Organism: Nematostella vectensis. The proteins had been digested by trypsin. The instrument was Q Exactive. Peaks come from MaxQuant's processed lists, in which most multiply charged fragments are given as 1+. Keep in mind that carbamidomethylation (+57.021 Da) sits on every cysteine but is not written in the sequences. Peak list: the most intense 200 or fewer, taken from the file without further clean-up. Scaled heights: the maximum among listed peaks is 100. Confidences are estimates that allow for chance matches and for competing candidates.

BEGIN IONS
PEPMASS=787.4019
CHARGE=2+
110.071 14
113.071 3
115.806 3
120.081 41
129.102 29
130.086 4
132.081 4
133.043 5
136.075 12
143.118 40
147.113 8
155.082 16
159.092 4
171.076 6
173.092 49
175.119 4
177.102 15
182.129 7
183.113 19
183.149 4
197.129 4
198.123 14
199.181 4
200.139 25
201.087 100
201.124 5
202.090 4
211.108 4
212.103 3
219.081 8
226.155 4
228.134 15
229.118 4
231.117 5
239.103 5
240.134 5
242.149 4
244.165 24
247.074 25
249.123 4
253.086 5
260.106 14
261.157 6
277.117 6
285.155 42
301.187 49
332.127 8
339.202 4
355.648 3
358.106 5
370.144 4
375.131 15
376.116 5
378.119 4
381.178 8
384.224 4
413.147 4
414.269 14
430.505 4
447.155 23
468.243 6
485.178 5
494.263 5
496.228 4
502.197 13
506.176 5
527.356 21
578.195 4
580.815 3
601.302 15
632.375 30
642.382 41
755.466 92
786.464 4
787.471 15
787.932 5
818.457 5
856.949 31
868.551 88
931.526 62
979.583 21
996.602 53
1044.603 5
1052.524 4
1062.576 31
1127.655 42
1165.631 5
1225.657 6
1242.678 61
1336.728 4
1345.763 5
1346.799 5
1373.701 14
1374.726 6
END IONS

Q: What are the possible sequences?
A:
1) AEMDMQILDLLGPK | 99%

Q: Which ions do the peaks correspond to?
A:
129.102 y1-H2O
130.086 y1-NH3
147.113 y1
155.082 internal GP
173.092 a2
201.087 b2
201.124 internal LD-CO
202.090 b2 isotope
219.081 internal MD-CO
226.155 y2-H2O
229.118 internal LD
242.149 internal QI
244.165 y2
247.074 internal MD
260.106 internal MQ
301.187 y3
332.127 b3
358.106 internal EMD-H2O
375.131 internal DMQ
376.116 internal EMD
414.269 y4
447.155 b4
506.176 internal MDMQ
527.356 y5
578.195 b5
642.382 y6
755.466 y7
868.551 y8
979.583 y9-NH3
996.602 y9
1127.655 y10
1225.657 y11-NH3
1242.678 y11

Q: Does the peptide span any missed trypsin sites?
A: Zero.